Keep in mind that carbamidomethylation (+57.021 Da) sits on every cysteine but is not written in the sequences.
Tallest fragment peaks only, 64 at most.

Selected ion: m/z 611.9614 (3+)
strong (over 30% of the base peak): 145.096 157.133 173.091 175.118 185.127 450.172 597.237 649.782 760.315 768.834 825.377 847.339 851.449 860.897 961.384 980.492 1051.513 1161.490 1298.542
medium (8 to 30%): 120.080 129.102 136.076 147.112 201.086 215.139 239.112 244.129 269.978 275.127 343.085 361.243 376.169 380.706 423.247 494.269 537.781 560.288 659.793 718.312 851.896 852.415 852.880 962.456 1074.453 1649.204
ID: IALTHHSLNSYFCDR, 99%
Calculated mass: 1832.8628 Da; Backbone bonds with an ion: 13 of 14; Protein: Ubiquitin fusion degradation protein 3 homolog (ufd-3, G5EES6); Neutral mass: 1832.862 Da; Stretches of unproven order: C13-D14
Assignments:
| m/z | ion |
|---|---|
| 860.90 | y14++ |
| 157.13 | a2 |
| 185.13 | b2 |
| 597.24 | y4 |
| 961.38 | y7 |
| 1161.49 | y9 |
| 825.38 | y13++ |
| 1298.54 | y10 |
| 175.12 | y1 |
| 760.32 | y5 |
| 847.34 | y6 |
| 768.83 | y12++ |
| 450.17 | y3 |
| 649.78 | y10++ |
| 136.08 | Imm-Y |
| 851.90 | y14-H2O++ |
| 120.08 | Imm-F |
| 718.31 | y11++ |
| 380.71 | b7++ |
| 376.17 | int THH |
| 1074.45 | y8 |
| 537.78 | b10++ |
| 215.14 | int LT |
| 494.27 | b9++ |
| 239.11 | int TH |

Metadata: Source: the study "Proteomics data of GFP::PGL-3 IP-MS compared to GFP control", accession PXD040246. Sample organism: Caenorhabditis elegans. Experimental condition: material: embryos; treatment: heat stress (26 °C); extract: GFP-Trap immunoprecipitation. The proteins were cleaved with trypsin. These are HCD spectra acquired on Orbitrap Exploris 480.